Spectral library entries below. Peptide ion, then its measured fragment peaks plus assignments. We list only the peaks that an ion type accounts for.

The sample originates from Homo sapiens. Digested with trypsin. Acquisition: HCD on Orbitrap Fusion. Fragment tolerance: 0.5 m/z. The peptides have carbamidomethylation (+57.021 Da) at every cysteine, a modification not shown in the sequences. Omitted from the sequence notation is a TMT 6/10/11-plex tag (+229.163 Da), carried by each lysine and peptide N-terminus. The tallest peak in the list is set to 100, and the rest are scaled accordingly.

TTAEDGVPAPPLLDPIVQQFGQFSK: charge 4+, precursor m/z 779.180
376.3 52 (y1)
398.4 15 (y5²⁺)
432.4 17 (b2)
463.4 42 (y2)
503.4 15 (b3)
610.4 62 (y3)
611.5 16 (y3 13C)
632.4 14 (b4)
746.7 20 (b13²⁺)
747.4 24 (b5)
795.6 39 (y5)
796.6 22 (y5 13C)
804.5 100 (b6)
805.6 36 (b6 13C)
875.6 44 (a7)
903.6 95 (b7)
904.6 27 (b7 13C)
942.7 24 (y6)
1022.3 21 (y16²⁺)
1071.7 37 (b9)
Match confidence: very strong, 99%

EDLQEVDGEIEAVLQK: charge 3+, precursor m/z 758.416
358.4 8 (y1-H2O or b4²⁺)
376.3 86 (y1)
377.3 17 (y1 13C)
422.9 29 (b5²⁺)
472.4 21 (b6²⁺)
474.3 11 (b2)
486.4 7 (y2-H2O)
487.5 20 (y2-NH3)
504.4 93 (y2)
505.4 31 (y2 13C)
558.6 11 (b8²⁺)
587.4 22 (b3)
588.4 9 (b3 13C)
600.5 6 (y3-NH3)
617.5 100 (y3)
618.5 27 (y3 13C)
622.7 11 (b9²⁺)
715.5 37 (b4 or y11²⁺)
716.6 44 (y4)
717.6 21 (y4 13C)
787.6 31 (y5)
788.7 14 (y5 13C)
844.6 78 (b5)
845.6 49 (b5 13C)
916.7 31 (y6)
917.7 18 (y6 13C)
943.6 58 (b6)
944.6 27 (b6 13C)
1058.6 33 (b7)
1059.7 23 (b7 13C)
1115.8 17 (b8)
1116.7 12 (b8 13C)
1226.8 8 (b9-H2O)
1244.8 74 (b9)
1245.8 55 (b9 13C)
1486.9 6 (b11)
Match confidence: very strong, 99%

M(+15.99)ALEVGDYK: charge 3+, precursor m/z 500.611
136.1 40 (immonium Y)
359.3 11 (y1-NH3)
376.4 100 (y1)
420.4 10 (a2)
448.3 54 (b2)
449.3 12 (b2 13C)
472.4 14 (b7-H2O²⁺)
539.4 77 (y2)
540.4 15 (y2 13C)
561.5 37 (b3)
654.5 24 (y3)
690.5 100 (b4)
691.5 16 (b4 13C)
711.5 70 (y4)
712.5 17 (y4 13C)
810.6 9 (y5)
Match confidence: very strong, 99%